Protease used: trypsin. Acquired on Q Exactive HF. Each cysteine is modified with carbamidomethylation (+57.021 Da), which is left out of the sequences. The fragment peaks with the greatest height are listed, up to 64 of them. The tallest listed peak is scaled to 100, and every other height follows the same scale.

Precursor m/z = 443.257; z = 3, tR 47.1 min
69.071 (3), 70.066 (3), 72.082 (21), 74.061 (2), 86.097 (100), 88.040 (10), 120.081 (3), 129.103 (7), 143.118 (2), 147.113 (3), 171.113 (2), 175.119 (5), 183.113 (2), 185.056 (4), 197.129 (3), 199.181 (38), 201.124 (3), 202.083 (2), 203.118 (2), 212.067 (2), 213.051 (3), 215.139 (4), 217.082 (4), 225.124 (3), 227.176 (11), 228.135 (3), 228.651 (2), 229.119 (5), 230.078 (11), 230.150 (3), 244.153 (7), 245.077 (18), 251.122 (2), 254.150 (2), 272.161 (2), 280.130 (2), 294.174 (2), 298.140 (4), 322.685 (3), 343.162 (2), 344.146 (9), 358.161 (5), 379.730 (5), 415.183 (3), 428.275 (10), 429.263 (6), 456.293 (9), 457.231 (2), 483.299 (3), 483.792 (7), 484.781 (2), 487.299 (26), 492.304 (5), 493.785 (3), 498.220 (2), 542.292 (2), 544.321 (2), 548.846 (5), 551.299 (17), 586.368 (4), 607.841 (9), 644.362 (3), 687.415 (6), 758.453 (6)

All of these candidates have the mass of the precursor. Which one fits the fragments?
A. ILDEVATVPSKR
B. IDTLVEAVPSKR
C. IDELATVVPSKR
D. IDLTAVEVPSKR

Candidate A.

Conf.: firm
Peak assignments:
70.066 P immonium
72.082 V immonium
74.061 T immonium
86.097 L/I immonium
88.040 D immonium
143.118 internal VA-CO
171.113 internal VA
175.119 y1+
183.113 internal TV-H2O
197.129 internal VP
199.181 a2+
201.124 internal TV
217.082 internal DE-CO
227.176 b2+
229.119 internal LD
244.153 y4++
245.077 internal DE
254.150 internal VAT-H2O
272.161 internal VAT
344.146 internal DEV
358.161 internal LDE
379.730 y7++
415.183 internal DEVA
429.263 y8++
457.231 internal LDEV
484.781 y9-H2O++
487.299 y4+
493.785 y9++
542.292 y10-H2O++
551.299 y10++
586.368 y5+
607.841 y11++
687.415 y6+
758.453 y7+